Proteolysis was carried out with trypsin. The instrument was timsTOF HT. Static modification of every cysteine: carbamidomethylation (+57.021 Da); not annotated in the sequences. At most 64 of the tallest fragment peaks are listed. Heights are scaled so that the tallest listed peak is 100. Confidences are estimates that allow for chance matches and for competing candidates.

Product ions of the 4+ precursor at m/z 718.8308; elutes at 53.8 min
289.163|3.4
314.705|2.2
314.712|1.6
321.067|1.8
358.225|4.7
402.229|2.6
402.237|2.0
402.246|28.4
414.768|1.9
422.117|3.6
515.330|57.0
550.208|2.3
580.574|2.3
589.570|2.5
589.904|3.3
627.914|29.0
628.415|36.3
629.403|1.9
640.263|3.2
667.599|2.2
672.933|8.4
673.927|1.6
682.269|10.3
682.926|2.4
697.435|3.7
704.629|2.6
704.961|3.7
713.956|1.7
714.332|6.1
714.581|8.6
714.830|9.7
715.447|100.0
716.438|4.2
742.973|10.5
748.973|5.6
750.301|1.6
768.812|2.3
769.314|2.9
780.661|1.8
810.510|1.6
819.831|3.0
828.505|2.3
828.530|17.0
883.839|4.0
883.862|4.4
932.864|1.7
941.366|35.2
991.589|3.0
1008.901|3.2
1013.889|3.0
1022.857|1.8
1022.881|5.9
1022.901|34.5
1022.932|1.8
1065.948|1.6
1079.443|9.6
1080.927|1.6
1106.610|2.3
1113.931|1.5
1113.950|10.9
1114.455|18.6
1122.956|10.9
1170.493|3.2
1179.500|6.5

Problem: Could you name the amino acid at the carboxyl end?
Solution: R (arginine).

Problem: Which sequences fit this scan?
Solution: {"CCTKPESERMPCTEDYLSLILNR": "99%"}

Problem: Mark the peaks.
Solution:
m/z 289.16: y2 +NR
m/z 402.25: y3 +L
m/z 515.33: y4 +I
m/z 628.42: y5 +L
m/z 314.71: y5²⁺
m/z 715.45: y6 +S
m/z 358.23: y6²⁺
m/z 828.53: y7 +L
m/z 414.77: y7²⁺
m/z 991.59: y8 +Y
m/z 1106.61: y9 +D
m/z 321.07: b2 +CC
m/z 422.12: b3 +T
m/z 550.21: b4 +K
m/z 640.26: b10²⁺
m/z 768.81: b12²⁺ +PC
m/z 883.86: b14²⁺ +TE
m/z 589.57: b14³⁺
m/z 941.37: b15²⁺ +D
m/z 627.91: b15³⁺
m/z 1022.90: b16²⁺ +Y
m/z 682.27: b16³⁺
m/z 1079.44: b17²⁺ +L
m/z 1122.96: b18²⁺ +S
m/z 748.97: b18³⁺
m/z 1179.50: b19²⁺ +L
m/z 697.44: y6-H2O
m/z 810.51: y7-H2O
m/z 932.86: b15-NH3²⁺
m/z 1013.89: b16-H2O²⁺
m/z 1113.95: b18-H2O²⁺
m/z 1114.46: b18-NH3²⁺
m/z 1170.49: b19-H2O²⁺
m/z 714.33: parent-H2O⁴⁺
m/z 714.58: parent-NH3⁴⁺
m/z 589.90: b14³⁺+i
m/z 714.83: parent-NH3⁴⁺+i
m/z 769.31: b12²⁺+i

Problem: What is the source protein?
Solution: Albumin (ALB, P02769, Bos taurus), residues 460 to 482.

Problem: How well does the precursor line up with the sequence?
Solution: The m/z should be 718.8329 in theory, so the error is -2.9 ppm.